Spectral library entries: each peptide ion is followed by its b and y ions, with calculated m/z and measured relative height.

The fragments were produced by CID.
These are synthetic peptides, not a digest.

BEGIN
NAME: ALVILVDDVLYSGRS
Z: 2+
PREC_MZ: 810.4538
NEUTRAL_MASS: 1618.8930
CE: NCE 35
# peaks
1548.863 ... 1 (y14)
1435.779 ... 1 (y13)
1358.757 ... 1 (b13)
1336.711 ... 3 (y12)
1301.735 ... 11 (b12)
1223.627 ... 8 (y11)
1214.703 ... 26 (b11)
1110.543 ... 19 (y10)
1051.640 ... 43 (b10)
1011.474 ... 22 (y9)
938.556 ... 24 (b9)
896.447 ... 7 (y8)
839.487 ... 6 (b8)
781.420 ... 4 (y7)
774.935 ... 1 (y14++)
757.932 ... 100 (b14++)
724.460 ... 5 (b7)
718.393 ... 1 (y13++)
682.352 ... 18 (y6)
668.859 ... 2 (y12++)
612.317 ... 1 (y11++)
609.433 ... 14 (b6)
569.268 ... 52 (y5)
510.365 ... 12 (b5)
506.241 ... 1 (y9++)
406.204 ... 22 (y4)
397.281 ... 7 (b4)
391.214 ... 1 (y7++)
319.172 ... 7 (y3)
284.197 ... 4 (b3)
262.151 ... 1 (y2)
END

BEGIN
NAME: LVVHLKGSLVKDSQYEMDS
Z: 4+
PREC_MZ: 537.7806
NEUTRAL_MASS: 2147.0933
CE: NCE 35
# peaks
1102.436 ... 1 (y9)
1046.672 ... 1 (b10)
974.341 ... 1 (y8)
968.478 ... 1 (y17++)
964.519 ... 1 (b17++)
947.604 ... 1 (b9)
898.999 ... 30 (b16++)
859.314 ... 6 (y7)
850.414 ... 1 (y15++)
834.520 ... 4 (b8)
834.478 ... 4 (b15++)
793.872 ... 3 (y14++)
772.282 ... 1 (y6)
747.488 ... 1 (b7)
729.824 ... 2 (y13++)
701.314 ... 1 (y12++)
690.466 ... 5 (b6)
688.917 ... 2 (b13++)
679.010 ... 3 (y18+++)
657.798 ... 1 (y11++)
645.401 ... 5 (b12++)
644.223 ... 53 (y5)
643.349 ... 100 (b17+++)
567.278 ... 1 (y15+++)
562.371 ... 2 (b5)
523.840 ... 48 (b10++)
481.160 ... 19 (y4)
474.305 ... 2 (b9++)
449.287 ... 2 (b4)
430.603 ... 1 (b12+++)
417.763 ... 1 (b8++)
392.261 ... 2 (b11+++)
374.247 ... 1 (b7++)
352.117 ... 2 (y3)
345.737 ... 3 (b6++)
312.228 ... 2 (b3)
278.845 ... 1 (b8+++)
249.834 ... 1 (b7+++)
230.827 ... 1 (b6+++)
225.147 ... 1 (b4++)
221.077 ... 6 (y2)
213.160 ... 10 (b2)
END

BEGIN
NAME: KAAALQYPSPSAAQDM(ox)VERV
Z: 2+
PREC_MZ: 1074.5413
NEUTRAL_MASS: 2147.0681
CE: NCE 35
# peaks
1034.494 ... 18 (y9)
1027.557 ... 6 (b10)
1016.002 ... 22 (b19++)
1010.494 ... 34 (y19++)
974.975 ... 4 (y18++)
963.456 ... 12 (y8)
939.457 ... 11 (y17++)
930.504 ... 20 (b9)
903.938 ... 4 (y16++)
892.419 ... 9 (y7)
873.430 ... 1 (b17++)
847.396 ... 1 (y15++)
843.472 ... 9 (b8)
783.367 ... 7 (y14++)
764.361 ... 7 (y6)
750.378 ... 1 (b15++)
746.420 ... 100 (b7)
653.309 ... 3 (y12++)
649.334 ... 26 (y5)
593.317 ... 1 (b12++)
583.356 ... 19 (b6)
561.266 ... 1 (y10++)
514.282 ... 1 (b10++)
502.298 ... 5 (y4)
455.298 ... 19 (b5)
403.230 ... 4 (y3)
342.214 ... 4 (b4)
END

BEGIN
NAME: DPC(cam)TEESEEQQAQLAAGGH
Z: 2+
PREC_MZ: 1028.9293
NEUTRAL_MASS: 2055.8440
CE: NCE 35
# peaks
1901.782 ... 7 (b18)
1844.772 ... 6 (y17)
1844.760 ... 6 (b17)
1787.739 ... 41 (b16)
1716.702 ... 53 (b15)
1684.741 ... 15 (y16)
1645.665 ... 63 (b14)
1583.693 ... 20 (y15)
1532.581 ... 48 (b13)
1454.651 ... 44 (y14)
1404.522 ... 64 (b12)
1333.485 ... 55 (b11)
1325.608 ... 98 (y13)
1238.576 ... 47 (y12)
1205.426 ... 52 (b10)
1109.533 ... 80 (y11)
1077.368 ... 64 (b9)
980.491 ... 44 (y10)
971.416 ... 37 (y18++)
948.325 ... 49 (b8)
922.889 ... 28 (y17++)
852.432 ... 55 (y9)
842.874 ... 3 (y16++)
819.283 ... 32 (b7)
792.350 ... 3 (y15++)
732.250 ... 62 (b6)
727.829 ... 2 (y14++)
724.374 ... 100 (y8)
663.308 ... 1 (y13++)
653.337 ... 28 (y7)
603.208 ... 17 (b5)
555.270 ... 1 (y11++)
525.278 ... 57 (y6)
490.749 ... 1 (y10++)
474.165 ... 8 (b4)
412.194 ... 40 (y5)
373.118 ... 7 (b3)
341.157 ... 42 (y4)
END

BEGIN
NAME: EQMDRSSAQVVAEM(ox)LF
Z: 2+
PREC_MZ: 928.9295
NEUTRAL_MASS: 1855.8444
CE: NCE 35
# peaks
1599.750 ... 2 (y14)
1578.689 ... 4 (b14)
1468.710 ... 2 (y13)
1431.653 ... 20 (b13)
1353.683 ... 3 (y12)
1302.611 ... 27 (b12)
1231.574 ... 100 (b11)
1197.582 ... 2 (y11)
1132.505 ... 46 (b10)
1110.550 ... 2 (y10)
1033.437 ... 15 (b9)
1023.518 ... 5 (y9)
952.481 ... 6 (y8)
905.378 ... 13 (b8)
864.408 ... 1 (y15++)
846.390 ... 41 (b15++)
834.341 ... 5 (b7)
824.422 ... 18 (y7)
800.379 ... 8 (y14++)
789.848 ... 28 (b14++)
747.309 ... 7 (b6)
725.354 ... 29 (y6)
716.330 ... 3 (b13++)
677.345 ... 1 (y12++)
660.277 ... 3 (b5)
651.809 ... 3 (b12++)
626.285 ... 34 (y5)
616.290 ... 2 (b11++)
555.248 ... 6 (y4)
504.176 ... 1 (b4)
426.206 ... 10 (y3)
389.149 ... 1 (b3)
279.170 ... 2 (y2)
END

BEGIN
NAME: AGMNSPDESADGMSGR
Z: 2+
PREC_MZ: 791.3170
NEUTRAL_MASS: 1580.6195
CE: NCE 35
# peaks
1510.590 ... 1 (y15)
1407.515 ... 1 (b15)
1350.494 ... 2 (b14)
1322.528 ... 4 (y13)
1263.462 ... 7 (b13)
1208.485 ... 24 (y12)
1132.421 ... 1 (b12)
1121.453 ... 100 (y11)
1075.400 ... 13 (b11)
1024.400 ... 5 (y10)
960.373 ... 3 (b10)
909.373 ... 10 (y9)
889.336 ... 3 (b9)
802.304 ... 2 (b8)
780.331 ... 19 (y8)
755.798 ... 4 (y15++)
727.288 ... 9 (y14++)
693.298 ... 12 (y7)
673.261 ... 4 (b7)
661.768 ... 10 (y13++)
622.261 ... 13 (y6)
604.746 ... 4 (y12++)
561.230 ... 9 (y11++)
558.234 ... 1 (b6)
507.234 ... 21 (y5)
461.181 ... 10 (b5)
455.190 ... 1 (y9++)
450.213 ... 3 (y4)
374.149 ... 4 (b4)
319.172 ... 10 (y3)
260.106 ... 1 (b3)
232.140 ... 1 (y2)
END

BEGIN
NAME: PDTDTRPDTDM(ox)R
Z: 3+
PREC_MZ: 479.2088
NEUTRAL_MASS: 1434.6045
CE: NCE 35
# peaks
1007.457 ... 1 (y8)
999.438 ... 1 (b9)
906.410 ... 1 (y7)
898.390 ... 1 (b8)
783.363 ... 1 (b7)
750.309 ... 2 (y6)
686.310 ... 14 (b6)
669.783 ... 32 (y11++)
653.256 ... 1 (y5)
631.254 ... 1 (b11++)
612.270 ... 40 (y10++)
561.746 ... 6 (y9++)
557.736 ... 2 (b10++)
538.229 ... 5 (y4)
530.209 ... 1 (b5)
504.232 ... 100 (y8++)
500.223 ... 1 (b9++)
453.709 ... 1 (y7++)
449.699 ... 4 (b8++)
437.181 ... 1 (y3)
429.162 ... 34 (b4)
392.185 ... 1 (b7++)
375.658 ... 1 (y6++)
343.659 ... 2 (b6++)
327.132 ... 1 (y5++)
322.154 ... 30 (y2)
314.135 ... 3 (b3)
269.618 ... 1 (y4++)
219.094 ... 1 (y3++)
213.087 ... 8 (b2)
175.119 ... 1 (y1)
END

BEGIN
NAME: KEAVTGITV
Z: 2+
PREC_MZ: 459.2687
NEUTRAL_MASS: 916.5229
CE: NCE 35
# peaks
800.451 ... 31 (b8)
789.435 ... 1 (y8)
699.404 ... 100 (b7)
660.393 ... 1 (y7)
589.356 ... 3 (y6)
586.320 ... 3 (b6)
529.298 ... 11 (b5)
490.287 ... 20 (y5)
428.250 ... 23 (b4)
400.729 ... 45 (b8++)
389.239 ... 6 (y4)
350.205 ... 3 (b7++)
332.218 ... 1 (y3)
329.182 ... 2 (b3)
265.153 ... 1 (b5++)
258.145 ... 2 (b2)
219.134 ... 61 (y2)
END

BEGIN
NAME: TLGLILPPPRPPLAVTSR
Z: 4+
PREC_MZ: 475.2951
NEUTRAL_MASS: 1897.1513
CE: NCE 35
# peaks
1058.672 ... 1 (b10)
899.059 ... 1 (y17++)
840.494 ... 1 (y8)
768.487 ... 1 (b15++)
757.464 ... 1 (y14++)
743.441 ... 1 (y7)
718.953 ... 13 (b14++)
708.465 ... 1 (b7)
700.922 ... 2 (y13++)
683.434 ... 4 (b13++)
646.388 ... 1 (y6)
644.380 ... 58 (y12++)
626.892 ... 1 (b12++)
611.413 ... 16 (b6)
599.708 ... 1 (y17+++)
595.854 ... 33 (y11++)
578.366 ... 1 (b11++)
562.014 ... 9 (y16+++)
547.327 ... 13 (y10++)
543.007 ... 1 (y15+++)
533.304 ... 2 (y5)
505.312 ... 3 (y14+++)
498.329 ... 13 (b5)
467.617 ... 6 (y13+++)
462.267 ... 5 (y4)
429.923 ... 100 (y12+++)
420.751 ... 1 (y8++)
397.572 ... 5 (y11+++)
385.245 ... 3 (b4)
372.224 ... 1 (y7++)
365.221 ... 1 (y10+++)
363.199 ... 7 (y3)
332.870 ... 1 (y9+++)
272.160 ... 1 (b3)
267.156 ... 1 (y5++)
262.151 ... 1 (y2)
231.637 ... 2 (y4++)
215.139 ... 3 (b2)
182.103 ... 1 (y3++)
175.119 ... 1 (y1)
END

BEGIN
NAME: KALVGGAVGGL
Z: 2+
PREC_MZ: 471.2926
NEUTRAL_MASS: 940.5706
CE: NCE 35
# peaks
813.483 ... 2 (y10)
810.483 ... 45 (b10)
753.462 ... 41 (b9)
742.446 ... 5 (y9)
696.440 ... 100 (b8)
629.362 ... 29 (y8)
597.372 ... 30 (b7)
530.293 ... 68 (y7)
526.335 ... 11 (b6)
416.250 ... 6 (y5)
412.292 ... 73 (b4)
405.745 ... 85 (b10++)
348.724 ... 6 (b8++)
345.213 ... 30 (y4)
313.223 ... 24 (b3)
299.190 ... 29 (b7++)
246.145 ... 37 (y3)
235.160 ... 11 (b5++)
200.139 ... 6 (b2)
189.123 ... 25 (y2)
END

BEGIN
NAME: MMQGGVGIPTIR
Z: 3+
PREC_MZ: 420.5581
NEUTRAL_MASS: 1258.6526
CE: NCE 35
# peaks
869.520 ... 1 (y9)
774.364 ... 22 (b8)
755.477 ... 1 (y7)
661.280 ... 71 (b7)
656.409 ... 1 (y6)
604.258 ... 15 (b6)
599.388 ... 1 (y5)
564.813 ... 2 (y11++)
505.190 ... 5 (b5)
499.293 ... 2 (y10++)
486.303 ... 100 (y4)
448.168 ... 1 (b4)
391.147 ... 5 (b3)
378.242 ... 1 (y7++)
328.708 ... 2 (y6++)
300.197 ... 1 (y5++)
263.088 ... 3 (b2)
243.655 ... 21 (y4++)
195.129 ... 1 (y3++)
175.119 ... 3 (y1)
END

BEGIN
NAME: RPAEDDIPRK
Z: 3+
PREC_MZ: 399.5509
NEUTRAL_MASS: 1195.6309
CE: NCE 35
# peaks
1040.537 ... 1 (y9)
943.484 ... 1 (y8)
894.432 ... 1 (b8)
872.447 ... 1 (y7)
797.379 ... 4 (b7)
743.405 ... 1 (y6)
684.295 ... 84 (b6)
628.378 ... 2 (y5)
569.268 ... 28 (b5)
525.770 ... 5 (b9++)
520.772 ... 5 (y9++)
513.351 ... 5 (y4)
472.246 ... 8 (y8++)
454.241 ... 12 (b4)
436.727 ... 1 (y7++)
400.267 ... 1 (y3)
399.193 ... 1 (b7++)
372.206 ... 15 (y6++)
342.651 ... 8 (b6++)
325.198 ... 4 (b3)
314.692 ... 27 (y5++)
303.214 ... 2 (y2)
285.138 ... 2 (b5++)
257.179 ... 100 (y4++)
254.161 ... 28 (b2)
227.624 ... 1 (b4++)
152.111 ... 1 (y2++)
147.113 ... 1 (y1)
127.584 ... 1 (b2++)
END

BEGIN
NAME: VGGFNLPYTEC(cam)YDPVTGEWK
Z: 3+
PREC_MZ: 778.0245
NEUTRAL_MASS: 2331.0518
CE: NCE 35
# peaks
1516.641 ... 1 (b13)
1383.589 ... 4 (y11)
1254.546 ... 19 (y10)
1238.551 ... 3 (b11)
1116.999 ... 2 (y19++)
1094.515 ... 30 (y9)
1078.520 ... 10 (b10)
1059.978 ... 25 (y17++)
949.478 ... 5 (b9)
931.452 ... 46 (y8)
929.422 ... 8 (y15++)
872.880 ... 27 (y14++)
848.430 ... 34 (b8)
824.353 ... 2 (y13++)
816.425 ... 100 (y7)
742.822 ... 25 (y12++)
719.372 ... 8 (y6)
692.298 ... 67 (y11++)
685.367 ... 28 (b7)
627.777 ... 45 (y10++)
620.304 ... 26 (y5)
588.314 ... 97 (b6)
519.256 ... 14 (y4)
475.230 ... 10 (b5)
466.230 ... 5 (y8++)
462.235 ... 3 (y3)
408.716 ... 48 (y7++)
361.187 ... 6 (b4)
333.192 ... 22 (y2)
310.656 ... 4 (y5++)
260.132 ... 2 (y4++)
END

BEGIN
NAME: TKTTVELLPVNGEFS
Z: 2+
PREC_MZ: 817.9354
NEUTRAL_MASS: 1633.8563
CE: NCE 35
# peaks
1405.721 ... 2 (y13)
1382.753 ... 5 (b13)
1304.673 ... 1 (y12)
1253.710 ... 1 (b12)
1203.626 ... 1 (y11)
1196.688 ... 5 (b11)
1104.557 ... 8 (y10)
1082.646 ... 8 (b10)
983.577 ... 2 (b9)
975.515 ... 4 (y9)
886.524 ... 87 (b8)
862.430 ... 17 (y8)
773.440 ... 28 (b7)
767.412 ... 5 (y14++)
765.414 ... 29 (b14++)
749.346 ... 100 (y7)
691.880 ... 6 (b13++)
660.356 ... 5 (b6)
652.294 ... 6 (y6)
627.359 ... 4 (b12++)
553.225 ... 5 (y5)
531.314 ... 7 (b5)
492.292 ... 1 (b9++)
439.182 ... 2 (y4)
432.245 ... 2 (b4)
387.224 ... 1 (b7++)
382.161 ... 5 (y3)
331.198 ... 1 (b3)
253.118 ... 2 (y2)
230.150 ... 1 (b2)
END